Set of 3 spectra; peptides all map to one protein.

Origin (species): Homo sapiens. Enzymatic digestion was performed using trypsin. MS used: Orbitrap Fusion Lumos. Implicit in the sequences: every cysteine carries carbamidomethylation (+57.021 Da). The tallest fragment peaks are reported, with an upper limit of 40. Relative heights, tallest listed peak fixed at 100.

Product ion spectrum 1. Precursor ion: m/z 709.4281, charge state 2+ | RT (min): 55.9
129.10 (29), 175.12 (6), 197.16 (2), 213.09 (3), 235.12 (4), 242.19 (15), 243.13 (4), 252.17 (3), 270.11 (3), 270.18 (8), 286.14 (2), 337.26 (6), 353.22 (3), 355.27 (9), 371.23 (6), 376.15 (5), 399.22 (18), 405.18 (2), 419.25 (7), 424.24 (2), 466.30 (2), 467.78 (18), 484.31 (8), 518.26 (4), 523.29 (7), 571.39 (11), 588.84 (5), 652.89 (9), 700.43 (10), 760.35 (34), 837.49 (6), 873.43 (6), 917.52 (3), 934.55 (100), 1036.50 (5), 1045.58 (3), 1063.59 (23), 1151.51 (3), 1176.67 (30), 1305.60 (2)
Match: LKLEPHEGLLLR [99%]
Assignments: {"y8": 934.55, "y10": 1176.67, "y9": 1063.59, "y8^2+": 467.78, "b2": 242.19, "y5": 571.39, "y6": 700.43, "y11^2+": 652.89, "b3": 355.27, "b4": 484.31, "y7^2+": 419.25, "y9-H2O^2+": 523.29, "b3-H2O": 337.26, "y1": 175.12, "int. KLE": 371.23, "y7": 837.49, "y10^2+": 588.84, "int. PH": 235.12, "int. LE": 243.13, "int. KLE-H2O": 353.22, "y9-H2O": 1045.58, "y8-NH3": 917.52, "b4-H2O": 466.30, "b7^2+": 424.24}

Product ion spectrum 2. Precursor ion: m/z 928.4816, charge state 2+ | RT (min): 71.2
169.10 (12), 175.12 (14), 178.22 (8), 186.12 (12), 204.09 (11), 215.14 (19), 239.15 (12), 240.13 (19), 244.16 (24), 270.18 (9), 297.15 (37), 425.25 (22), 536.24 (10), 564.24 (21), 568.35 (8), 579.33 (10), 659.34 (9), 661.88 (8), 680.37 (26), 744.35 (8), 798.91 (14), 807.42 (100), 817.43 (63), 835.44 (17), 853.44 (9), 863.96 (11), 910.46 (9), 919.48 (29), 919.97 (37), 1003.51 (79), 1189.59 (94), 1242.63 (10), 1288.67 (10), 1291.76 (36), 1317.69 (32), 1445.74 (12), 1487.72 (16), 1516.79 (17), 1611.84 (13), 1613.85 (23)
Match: ELPAQKWWHTGALYR [99%]
Assignments: {"y13^2+": 807.42, "y9": 1189.59, "y8": 1003.51, "y7": 817.43, "precursor-NH3^2+": 919.97, "int. PAQ": 297.15, "y10": 1317.69, "precursor-H2O^2+": 919.48, "y6": 680.37, "y13": 1613.85, "int. PAQK": 425.25, "a2": 215.14, "y12": 1516.79, "b7-H2O": 835.44, "y13-NH3^2+": 798.91, "y1": 175.12, "y11": 1445.74, "int. PA": 169.10, "y14^2+": 863.96, "y5": 579.33, "y10^2+": 659.34}

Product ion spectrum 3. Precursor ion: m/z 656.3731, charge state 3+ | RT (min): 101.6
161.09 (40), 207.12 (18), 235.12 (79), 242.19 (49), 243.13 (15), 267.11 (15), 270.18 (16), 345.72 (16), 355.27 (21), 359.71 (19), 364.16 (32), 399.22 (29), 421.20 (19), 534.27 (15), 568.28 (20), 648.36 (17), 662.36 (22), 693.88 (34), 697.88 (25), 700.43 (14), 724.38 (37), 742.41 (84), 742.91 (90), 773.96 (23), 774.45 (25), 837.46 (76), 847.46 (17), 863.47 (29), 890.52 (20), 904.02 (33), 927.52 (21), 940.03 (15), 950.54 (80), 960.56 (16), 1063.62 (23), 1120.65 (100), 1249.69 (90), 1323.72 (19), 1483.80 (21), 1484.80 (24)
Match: LKLEPHEGLLLRFPYAA [99%]
Assignments: {"y10": 1120.65, "y13^2+ 13C": 742.91, "y11": 1249.69, "y13^2+": 742.41, "y8": 950.54, "int. PH": 235.12, "y7": 837.46, "b2": 242.19, "y2": 161.09, "y6": 724.38, "y12^2+": 693.88, "b15^2+": 904.02, "int. EPH": 364.16, "y15^2+": 863.47, "y13 13C": 1484.80, "b13^2+": 773.96, "y16^2+": 927.52, "y13": 1483.80, "b3": 355.27, "y5": 568.28, "b6^2+": 359.71, "int. PH-CO": 207.12, "b7": 847.46, "int. LE": 243.13, "int. PHEGL": 534.27, "int. HE": 267.11, "b12^2+": 700.43}

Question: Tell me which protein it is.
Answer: Amino acid transporter heavy chain SLC3A2 (SLC3A2, P08195).

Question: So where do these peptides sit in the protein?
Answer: ELPAQKWWHTGALYR (212-226), LKLEPHEGLLLR (614-625), LKLEPHEGLLLRFPYAA (614-630).

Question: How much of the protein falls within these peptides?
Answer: 32 of the 630 residues, or 5%.